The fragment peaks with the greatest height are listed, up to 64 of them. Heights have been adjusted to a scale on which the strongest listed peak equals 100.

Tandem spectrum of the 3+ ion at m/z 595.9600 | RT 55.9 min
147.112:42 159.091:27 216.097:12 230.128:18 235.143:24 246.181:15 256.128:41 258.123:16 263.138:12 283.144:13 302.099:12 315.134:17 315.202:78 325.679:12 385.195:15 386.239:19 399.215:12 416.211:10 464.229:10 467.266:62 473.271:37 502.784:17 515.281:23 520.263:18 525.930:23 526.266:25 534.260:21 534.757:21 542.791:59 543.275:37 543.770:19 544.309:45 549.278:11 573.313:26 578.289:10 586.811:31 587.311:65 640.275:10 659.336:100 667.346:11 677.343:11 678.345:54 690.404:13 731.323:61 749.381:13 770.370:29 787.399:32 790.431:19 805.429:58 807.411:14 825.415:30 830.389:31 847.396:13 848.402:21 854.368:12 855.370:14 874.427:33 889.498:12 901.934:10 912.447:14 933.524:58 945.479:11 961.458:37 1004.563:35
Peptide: GTKEVYFSSQDASAPAK
Conf.: 0.99
Next best: n/a
Chemical formula: C78H120N20O28
Theoretical neutral mass: 1784.8581 Da
Precursor mass error: +0.0 ppm
Matched intensity: 38%
Bond coverage: 12 of 16
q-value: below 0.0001
Organism: Enterocloster citroniae
Observed mass: 1784.858 Da
Fragment annotation:
  147.112 y1
  256.128 internal SAP
  315.202 y3
  385.195 y8-H2O 2+
  386.239 y4
  416.211 b4
  473.271 y5
  515.281 b5
  544.309 y6
  659.336 y7
  678.345 b6
  770.370 y8-NH3
  787.399 y8
  807.411 b7-H2O
  825.415 b7
  874.427 y9
  912.447 b8
  961.458 y10
Another precursor seems to contribute: WAKDETLTVK [z=2] - y2 246.181, b2 258.123, y6 690.404, y7 805.429, y8 933.524, y9 1004.563

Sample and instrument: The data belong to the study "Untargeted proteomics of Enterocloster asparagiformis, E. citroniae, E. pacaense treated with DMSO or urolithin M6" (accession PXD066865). Experimental condition: material: cell lysate; treatment: vehicle (DMSO); time: 4 h. Protease: trypsin. The spectra were recorded on Orbitrap Fusion.